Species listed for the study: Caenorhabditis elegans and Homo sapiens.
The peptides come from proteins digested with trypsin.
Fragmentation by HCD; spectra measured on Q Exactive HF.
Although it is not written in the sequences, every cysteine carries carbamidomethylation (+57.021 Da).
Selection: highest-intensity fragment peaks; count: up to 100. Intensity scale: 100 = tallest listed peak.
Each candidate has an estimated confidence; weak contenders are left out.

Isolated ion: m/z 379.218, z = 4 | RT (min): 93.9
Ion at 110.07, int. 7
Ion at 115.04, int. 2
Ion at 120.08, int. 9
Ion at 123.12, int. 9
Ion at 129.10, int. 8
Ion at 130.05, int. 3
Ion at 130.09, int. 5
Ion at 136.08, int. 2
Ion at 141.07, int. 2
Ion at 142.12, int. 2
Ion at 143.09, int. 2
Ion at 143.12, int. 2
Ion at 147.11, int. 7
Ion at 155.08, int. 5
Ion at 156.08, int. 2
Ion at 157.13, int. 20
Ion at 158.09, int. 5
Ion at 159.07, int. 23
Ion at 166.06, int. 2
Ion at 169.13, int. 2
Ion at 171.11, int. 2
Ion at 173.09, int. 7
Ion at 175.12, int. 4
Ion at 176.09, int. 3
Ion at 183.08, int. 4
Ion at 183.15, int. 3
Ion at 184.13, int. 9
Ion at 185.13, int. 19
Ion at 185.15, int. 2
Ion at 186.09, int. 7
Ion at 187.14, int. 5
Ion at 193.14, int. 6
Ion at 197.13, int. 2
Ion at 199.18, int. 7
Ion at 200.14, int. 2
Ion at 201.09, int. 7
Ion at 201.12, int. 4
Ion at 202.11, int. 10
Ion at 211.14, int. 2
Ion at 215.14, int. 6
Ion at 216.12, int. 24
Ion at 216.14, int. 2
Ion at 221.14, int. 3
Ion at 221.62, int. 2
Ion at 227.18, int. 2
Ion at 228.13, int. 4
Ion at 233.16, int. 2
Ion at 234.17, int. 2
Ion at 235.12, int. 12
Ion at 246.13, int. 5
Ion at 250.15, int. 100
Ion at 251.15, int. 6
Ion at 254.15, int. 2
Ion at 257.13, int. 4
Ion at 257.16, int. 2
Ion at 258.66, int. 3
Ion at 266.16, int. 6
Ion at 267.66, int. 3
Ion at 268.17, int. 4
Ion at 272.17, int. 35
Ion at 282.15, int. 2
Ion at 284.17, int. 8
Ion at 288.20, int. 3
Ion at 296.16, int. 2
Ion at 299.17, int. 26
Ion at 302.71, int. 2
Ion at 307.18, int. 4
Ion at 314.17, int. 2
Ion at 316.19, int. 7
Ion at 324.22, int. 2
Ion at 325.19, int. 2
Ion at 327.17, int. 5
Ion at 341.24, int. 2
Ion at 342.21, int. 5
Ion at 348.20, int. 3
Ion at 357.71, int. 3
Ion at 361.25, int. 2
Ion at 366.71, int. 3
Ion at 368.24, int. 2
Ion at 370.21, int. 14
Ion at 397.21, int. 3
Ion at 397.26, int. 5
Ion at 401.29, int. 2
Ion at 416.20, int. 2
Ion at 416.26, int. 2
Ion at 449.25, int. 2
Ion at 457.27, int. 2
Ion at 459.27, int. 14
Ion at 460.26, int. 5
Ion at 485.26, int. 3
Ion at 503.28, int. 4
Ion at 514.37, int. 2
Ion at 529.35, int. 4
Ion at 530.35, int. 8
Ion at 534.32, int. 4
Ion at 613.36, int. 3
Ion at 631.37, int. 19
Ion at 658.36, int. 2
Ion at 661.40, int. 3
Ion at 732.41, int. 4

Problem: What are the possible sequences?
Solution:
  ALNAVEALTPHLHK [99%]

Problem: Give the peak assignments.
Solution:
147.11	y1
284.17	y2
397.26	y3
534.32	y4
267.66	y4^2
631.37	y5
316.19	y5^2
732.41	y6
366.71	y6^2
185.13	b2
299.17	b3
370.21	b4
129.10	y1-H2O
130.09	y1-NH3
266.16	y2-H2O
357.71	y6-H2O^2
282.15	b3-NH3
157.13	a2
342.21	a4
296.16	int. EAL-H2O
314.17	int. EAL
348.20	int. PHL
485.26	int. PHLH
110.07	H immonium

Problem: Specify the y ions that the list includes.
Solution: y1, y2, y3, y4, y5 and y6.

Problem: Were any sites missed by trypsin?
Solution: Missed cleavages: none.